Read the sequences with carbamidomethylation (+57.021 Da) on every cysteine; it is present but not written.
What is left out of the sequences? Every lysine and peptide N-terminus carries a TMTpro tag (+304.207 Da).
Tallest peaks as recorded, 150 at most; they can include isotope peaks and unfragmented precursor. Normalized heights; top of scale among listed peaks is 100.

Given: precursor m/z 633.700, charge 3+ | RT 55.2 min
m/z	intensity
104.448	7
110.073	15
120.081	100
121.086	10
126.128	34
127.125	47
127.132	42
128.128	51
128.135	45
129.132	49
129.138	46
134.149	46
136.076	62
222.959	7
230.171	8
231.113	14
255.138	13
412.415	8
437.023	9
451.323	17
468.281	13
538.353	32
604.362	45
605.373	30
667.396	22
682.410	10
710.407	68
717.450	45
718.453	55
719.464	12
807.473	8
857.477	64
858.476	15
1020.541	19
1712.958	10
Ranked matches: {"YLEFYVLESK": "99%"}
Modifications: only the fixed ones; Chemical formula: C79[13C]14H141N13[15N]4O24; Monoisotopic mass: 1898.0686 Da; Intensity explained: 73%; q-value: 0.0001; Source protein: Sorting nexin-14 (Snx14, Q8BHY8); Organism: Mus musculus
Interpreted peaks:
120.081: immonium F
121.086: immonium F 13C
126.128: tag reporter
127.125: tag reporter
127.132: tag reporter
128.128: tag reporter
128.135: tag reporter
129.132: tag reporter
129.138: tag reporter
134.149: tag reporter
136.076: immonium Y
451.323: y1
468.281: b1
538.353: y2
667.396: y3
682.410: a3
710.407: b3
857.477: b4
858.476: b4 13C
1020.541: b5

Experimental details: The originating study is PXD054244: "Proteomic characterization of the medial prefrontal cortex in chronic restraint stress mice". organism=Mus musculus. Recorded for this sample: material: medial prefrontal cortex. The proteins had been digested by trypsin. Data were collected on Orbitrap Fusion Lumos.